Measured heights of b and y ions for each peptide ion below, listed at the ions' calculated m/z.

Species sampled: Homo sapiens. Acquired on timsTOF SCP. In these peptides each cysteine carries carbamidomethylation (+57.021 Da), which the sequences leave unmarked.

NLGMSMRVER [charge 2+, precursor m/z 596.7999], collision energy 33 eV
m/z 228.134 (779) "b2"
m/z 285.156 (1000) "b3"
m/z 304.162 (883) "y2"
m/z 403.230 (688) "y3"
m/z 416.196 (857) "b4"
m/z 503.228 (727) "b5"
m/z 777.404 (520) "y6"
m/z 790.370 (662) "b7"
m/z 889.438 (597) "b8"
m/z 965.466 (701) "y8"
m/z 1018.481 (727) "b9"

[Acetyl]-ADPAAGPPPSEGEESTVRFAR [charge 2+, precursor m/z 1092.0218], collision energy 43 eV
m/z 326.135 (1000) "b3"
m/z 393.224 (415) "y3"
m/z 468.209 (830) "b5"
m/z 525.230 (962) "b6"
m/z 1094.559 (906) "y9"

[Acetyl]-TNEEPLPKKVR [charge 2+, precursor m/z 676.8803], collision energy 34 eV
m/z 274.187 (333) "y2"
m/z 387.151 (1000) "b3"
m/z 402.282 (641) "y3"
m/z 516.194 (833) "b4"
m/z 627.430 (808) "y5"
m/z 740.514 (115) "y6"
m/z 837.567 (820) "y7"
m/z 966.609 (269) "y8"

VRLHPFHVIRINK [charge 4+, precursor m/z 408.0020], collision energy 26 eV
m/z 256.177 (200) "b2"
m/z 261.156 (419) "y2"
m/z 369.261 (438) "b3"
m/z 440.280 (590) "y7++"
m/z 444.254 (1000) "b7++"
m/z 506.320 (581) "b4"
m/z 530.341 (219) "y4"
m/z 603.373 (505) "b5"
m/z 630.870 (562) "y10++"
m/z 643.425 (543) "y5"
m/z 742.493 (409) "y6"
m/z 750.441 (362) "b6"

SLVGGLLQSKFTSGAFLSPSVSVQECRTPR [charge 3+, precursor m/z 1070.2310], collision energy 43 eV
m/z 300.192 (667) "b3"
m/z 357.213 (437) "b4"
m/z 414.235 (552) "b5"
m/z 527.319 (287) "b6"
m/z 529.320 (1000) "y4"
m/z 640.403 (828) "b7"
m/z 689.351 (310) "y5"
m/z 708.357 (678) "y12++"
m/z 768.461 (310) "b8"
m/z 945.978 (241) "y17++"
m/z 946.452 (529) "y7"
m/z 983.588 (287) "b10"
m/z 989.494 (540) "y18++"
m/z 1221.116 (678) "y22++"
m/z 1398.229 (207) "y25++"

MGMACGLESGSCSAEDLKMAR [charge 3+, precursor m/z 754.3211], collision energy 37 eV
m/z 246.156 (336) "y2"
m/z 320.110 (1000) "b3"
m/z 377.197 (573) "y3"
m/z 391.147 (756) "b4"
m/z 431.726 (641) "y7++"
m/z 505.292 (435) "y4"
m/z 510.761 (489) "y9++"
m/z 551.177 (359) "b5"
m/z 608.199 (527) "b6"
m/z 618.376 (336) "y5"
m/z 662.803 (542) "y12++"
m/z 706.319 (458) "y13++"
m/z 721.283 (92) "b7"
m/z 733.403 (168) "y6"
m/z 770.840 (458) "y14++"
m/z 827.382 (313) "y15++"
m/z 850.326 (595) "b8"
m/z 855.893 (557) "y16++"
m/z 862.445 (359) "y7"
m/z 933.482 (69) "y8"
m/z 935.908 (191) "y17++"
m/z 937.358 (69) "b9"
m/z 971.427 (595) "y18++"
m/z 1020.514 (168) "y9"
m/z 1180.545 (168) "y10"
m/z 1267.577 (76) "y11"

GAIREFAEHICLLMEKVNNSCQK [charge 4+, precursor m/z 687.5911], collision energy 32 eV
m/z 275.171 (1000) "y2"
m/z 375.664 (856) "y6++"
m/z 398.251 (490) "b4"
m/z 435.202 (452) "y3"
m/z 489.245 (711) "y8++"
m/z 506.254 (577) "b9++"
m/z 522.234 (558) "y4"
m/z 562.796 (750) "b10++"
m/z 619.287 (202) "y10++"
m/z 636.277 (500) "y5"
m/z 642.811 (586) "b11++"
m/z 674.362 (414) "b6"
m/z 699.353 (548) "b12++"
m/z 732.371 (414) "y12++"
m/z 750.320 (510) "y6"
m/z 755.895 (990) "b13++"
m/z 812.386 (817) "y13++"
m/z 821.416 (683) "b14++"
m/z 849.388 (548) "y7"
m/z 868.928 (452) "y14++"
m/z 874.442 (519) "b8"
m/z 1106.526 (212) "y9"

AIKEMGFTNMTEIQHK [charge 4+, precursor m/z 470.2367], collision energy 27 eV
m/z 284.172 (849) "y2"
m/z 313.223 (455) "b3"
m/z 412.230 (970) "y3"
m/z 439.726 (864) "b8++"
m/z 442.266 (364) "b4"
m/z 525.314 (773) "y4"
m/z 573.307 (879) "b5"
m/z 630.328 (394) "b6"
m/z 654.357 (894) "y5"
m/z 755.405 (439) "y6"
m/z 777.396 (333) "b7"
m/z 847.405 (697) "y14++"
m/z 886.445 (348) "y7"
m/z 992.487 (318) "b9"
m/z 1000.488 (1000) "y8"
m/z 1101.536 (151) "y9"
m/z 1248.604 (348) "y10"

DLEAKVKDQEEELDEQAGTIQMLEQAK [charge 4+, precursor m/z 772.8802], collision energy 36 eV
m/z 229.118 (417) "b2"
m/z 346.208 (667) "y3"
m/z 358.161 (1000) "b3"
m/z 475.251 (93) "y4"
m/z 588.335 (259) "y5"
m/z 643.317 (593) "b11++"
m/z 656.361 (259) "b6"
m/z 707.838 (759) "b12++"
m/z 719.376 (417) "y6"
m/z 764.380 (435) "b13++"
m/z 784.456 (574) "b7"
m/z 821.894 (370) "b14++"
m/z 847.434 (333) "y7"
m/z 899.483 (250) "b8"
m/z 950.445 (417) "b16++"
m/z 960.518 (407) "y8"
m/z 1027.542 (741) "b9"
m/z 1061.566 (370) "y9"
m/z 1064.998 (444) "b19++"
m/z 1118.587 (185) "y10"

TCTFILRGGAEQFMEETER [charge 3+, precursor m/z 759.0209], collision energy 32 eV
m/z 262.086 (589) "b2"
m/z 363.133 (889) "b3"
m/z 397.671 (822) "y6++"
m/z 405.209 (689) "y3"
m/z 623.286 (333) "b5"
m/z 663.294 (1000) "y5"
m/z 741.364 (755) "b13++"
m/z 794.335 (556) "y6"
m/z 826.888 (678) "y14++"
m/z 1007.489 (333) "y17++"
m/z 1087.504 (522) "y18++"

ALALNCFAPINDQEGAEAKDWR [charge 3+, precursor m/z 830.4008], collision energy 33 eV
m/z 256.166 (497) "b3"
m/z 361.198 (490) "y2"
m/z 369.250 (484) "b4"
m/z 466.733 (503) "y8++"
m/z 476.225 (561) "y3"
m/z 483.293 (1000) "b5"
m/z 531.254 (458) "y9++"
m/z 643.323 (465) "b6"
m/z 652.797 (592) "y11++"
m/z 790.392 (121) "b7"
m/z 814.887 (433) "y14++"
m/z 850.405 (127) "y15++"
m/z 861.429 (618) "b8"
m/z 875.437 (331) "y7"
m/z 923.940 (433) "y16++"
m/z 932.458 (274) "y8"
m/z 1060.976 (299) "y18++"
m/z 1061.501 (331) "y9"